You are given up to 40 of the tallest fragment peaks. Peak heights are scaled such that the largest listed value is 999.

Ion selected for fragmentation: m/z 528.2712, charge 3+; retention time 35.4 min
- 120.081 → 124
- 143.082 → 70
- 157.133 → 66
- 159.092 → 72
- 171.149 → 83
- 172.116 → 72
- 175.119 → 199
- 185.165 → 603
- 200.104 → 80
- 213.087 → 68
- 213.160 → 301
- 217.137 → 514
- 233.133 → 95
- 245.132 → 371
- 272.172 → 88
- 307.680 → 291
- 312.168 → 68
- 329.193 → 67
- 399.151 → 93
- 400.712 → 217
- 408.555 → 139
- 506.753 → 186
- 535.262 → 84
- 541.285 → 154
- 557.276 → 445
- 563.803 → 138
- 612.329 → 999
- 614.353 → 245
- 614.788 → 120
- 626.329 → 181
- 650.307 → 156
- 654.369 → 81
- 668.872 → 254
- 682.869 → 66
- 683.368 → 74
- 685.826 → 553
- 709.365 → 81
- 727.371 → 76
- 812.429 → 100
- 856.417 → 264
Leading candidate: VLAADTPDADWRPR [near certain, 99%]
Molecular formula: C69H107N21O22
Matched intensity: 47%
Cleavages seen: 9 of 13
Source protein: TetR-family transcriptional regulator (FRAAL2453, Q0RMZ4)
Protein positions: 83-96
Observed mass: 1581.792 Da
Order taken from the database: V1-L2, P7-D8, A9-D10, W11-R12
Marked peaks: 175.12 y1; 272.17 y2; 614.35 y4; 307.68 y4++; 400.71 y6++; 506.75 y8++; 557.28 y9++; 614.79 y10++; 650.31 y11++; 685.83 y12++; 213.16 b2; 185.17 a2; 143.08 int(AA); 213.09 int(PD); 399.15 int(PDAD); 159.09 imm. W

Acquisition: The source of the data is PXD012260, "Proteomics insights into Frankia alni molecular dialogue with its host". Sample organism: Frankia alni ACN14a. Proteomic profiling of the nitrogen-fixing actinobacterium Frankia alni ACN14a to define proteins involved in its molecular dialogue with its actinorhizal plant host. Sample conditions: strain: ACN14a. The digestion used trypsin. Acquisition was done on Q Exactive.